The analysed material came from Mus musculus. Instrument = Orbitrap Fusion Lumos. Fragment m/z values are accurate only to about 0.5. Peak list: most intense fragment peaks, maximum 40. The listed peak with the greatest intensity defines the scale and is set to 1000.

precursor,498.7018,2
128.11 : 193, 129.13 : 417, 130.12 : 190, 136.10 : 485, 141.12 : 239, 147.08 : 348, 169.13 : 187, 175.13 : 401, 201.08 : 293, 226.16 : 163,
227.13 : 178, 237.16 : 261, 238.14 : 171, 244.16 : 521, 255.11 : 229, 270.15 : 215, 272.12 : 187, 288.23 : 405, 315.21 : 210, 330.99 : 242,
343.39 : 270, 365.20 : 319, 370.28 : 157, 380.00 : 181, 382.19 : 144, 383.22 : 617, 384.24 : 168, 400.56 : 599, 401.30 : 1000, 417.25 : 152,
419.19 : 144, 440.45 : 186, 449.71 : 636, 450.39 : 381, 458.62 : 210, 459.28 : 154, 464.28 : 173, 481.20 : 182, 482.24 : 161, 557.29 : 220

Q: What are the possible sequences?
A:
1. GT[Phospho]PVHT[Phospho]PK (confidence 0.99)

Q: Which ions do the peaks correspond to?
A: 449.71 is parent-H3PO4++, 244.16 is y2, 129.13 is y1-H2O, 147.08 is y1, 141.12 is b2-H3PO4, 227.13 is y2-NH3, 464.28 is y4-H3PO4, 226.16 is y2-H2O, 417.25 is b4-H2O

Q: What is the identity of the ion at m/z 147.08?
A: Identity of m/z 147.08: y1 - the last residue (K), charge 1+.

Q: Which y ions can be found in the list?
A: y1 and y2.

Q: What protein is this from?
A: Serine/threonine-protein kinase BRSK2 (Brsk2, Q69Z98), residues 447 to 454.